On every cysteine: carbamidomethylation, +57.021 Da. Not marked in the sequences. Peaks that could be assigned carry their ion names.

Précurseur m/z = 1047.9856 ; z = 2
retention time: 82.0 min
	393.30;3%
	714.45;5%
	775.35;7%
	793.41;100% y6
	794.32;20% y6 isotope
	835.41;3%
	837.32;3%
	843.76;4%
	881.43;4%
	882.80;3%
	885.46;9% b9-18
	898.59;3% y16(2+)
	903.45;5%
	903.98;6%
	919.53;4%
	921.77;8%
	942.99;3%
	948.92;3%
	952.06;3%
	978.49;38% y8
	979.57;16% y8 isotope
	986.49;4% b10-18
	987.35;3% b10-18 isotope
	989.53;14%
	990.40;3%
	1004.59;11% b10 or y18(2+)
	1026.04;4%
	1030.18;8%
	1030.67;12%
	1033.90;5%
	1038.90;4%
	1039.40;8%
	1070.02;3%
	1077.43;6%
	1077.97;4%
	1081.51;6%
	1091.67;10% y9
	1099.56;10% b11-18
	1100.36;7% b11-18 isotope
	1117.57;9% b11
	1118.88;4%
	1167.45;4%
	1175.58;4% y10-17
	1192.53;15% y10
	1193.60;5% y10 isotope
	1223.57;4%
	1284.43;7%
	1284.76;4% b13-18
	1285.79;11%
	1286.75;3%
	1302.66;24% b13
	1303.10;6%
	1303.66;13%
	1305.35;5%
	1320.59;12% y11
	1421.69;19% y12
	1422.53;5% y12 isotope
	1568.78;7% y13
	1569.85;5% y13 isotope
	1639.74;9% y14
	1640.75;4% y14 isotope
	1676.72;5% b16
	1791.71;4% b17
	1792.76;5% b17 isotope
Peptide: SPDGVAFTQTLGQPNYDER, probability 99%
Calculated mass: 2093.9654 Da
Mass error: -4.2 ppm
Matched intensity: 65%
Protein's organism: Prymnesium parvum
Order taken from the database: S1-D3, G4-V5, G12-Q13, P14-Y16, E18-R19

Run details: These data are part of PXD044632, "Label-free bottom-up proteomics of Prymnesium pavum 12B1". The sample was sourced from Prymnesium parvum. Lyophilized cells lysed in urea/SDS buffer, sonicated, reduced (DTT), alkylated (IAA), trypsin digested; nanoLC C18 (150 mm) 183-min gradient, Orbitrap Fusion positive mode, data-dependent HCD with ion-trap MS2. Conditions of this sample: strain: 12B1; material: lyophilized cell pellet; extract: tryptic peptides (urea/SDS lysate). Digest: trypsin. Fragmentation was carried out by CID, with Orbitrap Fusion as the instrument. Fragment tolerance: 0.5 m/z.